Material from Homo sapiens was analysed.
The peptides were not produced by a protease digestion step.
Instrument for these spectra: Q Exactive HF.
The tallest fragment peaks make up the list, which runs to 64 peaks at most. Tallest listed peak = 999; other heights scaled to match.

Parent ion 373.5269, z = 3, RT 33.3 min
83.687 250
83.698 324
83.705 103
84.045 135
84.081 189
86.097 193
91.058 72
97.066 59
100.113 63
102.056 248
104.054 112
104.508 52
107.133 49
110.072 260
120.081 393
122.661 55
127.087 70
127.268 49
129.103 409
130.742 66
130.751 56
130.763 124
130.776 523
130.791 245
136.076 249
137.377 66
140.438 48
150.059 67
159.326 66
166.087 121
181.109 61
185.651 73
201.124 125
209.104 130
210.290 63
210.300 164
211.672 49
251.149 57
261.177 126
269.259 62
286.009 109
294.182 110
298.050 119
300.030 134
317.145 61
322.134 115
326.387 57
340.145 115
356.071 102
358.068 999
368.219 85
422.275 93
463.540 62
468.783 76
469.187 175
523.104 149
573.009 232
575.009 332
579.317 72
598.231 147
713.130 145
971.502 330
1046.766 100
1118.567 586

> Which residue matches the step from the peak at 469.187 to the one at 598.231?
The separation is 129.044, consistent with glutamate (E) at residue mass 129.043.

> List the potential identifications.
HAMEEVKKF (confident, 99%)

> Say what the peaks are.
166.087 (y1); 294.182 (y2); 422.275 (y3); 261.177 (y4++); 209.104 (b2); 340.145 (b3); 469.187 (b4); 598.231 (b5); 322.134 (b3-H2O); 181.109 (a2); 1118.567 (precursor); 84.045 (imm E-H2O); 84.081 (imm K-NH3); 102.056 (imm E); 104.054 (imm M); 110.072 (imm H); 120.081 (imm F)

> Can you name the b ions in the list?
b2, b3, b4 and b5.

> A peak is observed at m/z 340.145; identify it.
Identity of m/z 340.145: b3 - the first 3 residues (HAM), charge 1+.

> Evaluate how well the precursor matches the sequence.
The error is -0.1 ppm relative to the theoretical m/z of 373.5269.